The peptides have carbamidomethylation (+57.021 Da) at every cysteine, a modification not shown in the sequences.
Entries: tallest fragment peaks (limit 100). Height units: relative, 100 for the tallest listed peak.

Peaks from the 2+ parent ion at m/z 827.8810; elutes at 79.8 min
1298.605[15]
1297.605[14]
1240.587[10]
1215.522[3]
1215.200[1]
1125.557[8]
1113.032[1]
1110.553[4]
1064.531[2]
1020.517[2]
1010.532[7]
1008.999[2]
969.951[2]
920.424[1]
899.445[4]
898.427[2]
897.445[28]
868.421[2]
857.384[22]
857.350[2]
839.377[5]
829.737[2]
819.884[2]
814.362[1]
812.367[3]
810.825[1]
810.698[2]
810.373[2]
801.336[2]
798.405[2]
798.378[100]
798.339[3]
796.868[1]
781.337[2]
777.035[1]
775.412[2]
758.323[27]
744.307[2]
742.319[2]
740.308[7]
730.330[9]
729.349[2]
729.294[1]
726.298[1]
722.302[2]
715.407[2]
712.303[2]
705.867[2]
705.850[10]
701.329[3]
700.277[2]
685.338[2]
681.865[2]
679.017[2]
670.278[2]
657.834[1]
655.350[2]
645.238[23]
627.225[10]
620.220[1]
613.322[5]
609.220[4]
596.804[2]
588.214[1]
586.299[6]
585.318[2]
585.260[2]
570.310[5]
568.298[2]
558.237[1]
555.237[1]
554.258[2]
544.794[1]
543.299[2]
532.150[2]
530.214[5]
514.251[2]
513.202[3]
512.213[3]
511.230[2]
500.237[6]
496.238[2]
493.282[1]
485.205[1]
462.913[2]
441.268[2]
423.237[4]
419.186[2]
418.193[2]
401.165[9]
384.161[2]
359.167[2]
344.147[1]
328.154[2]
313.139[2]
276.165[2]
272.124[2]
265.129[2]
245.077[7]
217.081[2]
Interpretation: DEIGDDLVPDYFTR
Reliability: fairly confident
Alternative assignments: none
PTMs: none | Elemental formula: C73H107N17O27 | Calculated monoisotopic mass: 1653.7522 Da | Precursor mass error: -2.9 ppm | Precursor neutral mass: 1653.747 Da | Order not fixed by the main ion series: D1-E2, T13-R14
Ions assigned:
798.378 y6
897.445 y7
758.323 b7
645.238 b6
857.384 b8
1298.605 y11 M+1
1297.605 y11
627.225 b6-H2O
1240.587 y10
705.850 y12 2+
730.330 a7
401.165 internal IGDD
1125.557 y9
1010.532 y8
740.308 b7-H2O
245.077 b2
586.299 y4
530.214 b5
839.377 b8-H2O
423.237 y3
701.329 y5
276.165 y2
217.081 a2
344.147 internal DDL

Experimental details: Taxon: Adineta vaga. Recorded for this sample: material: whole animal soluble protein extract. Cleaved with trypsin. The instrument was timsTOF Pro.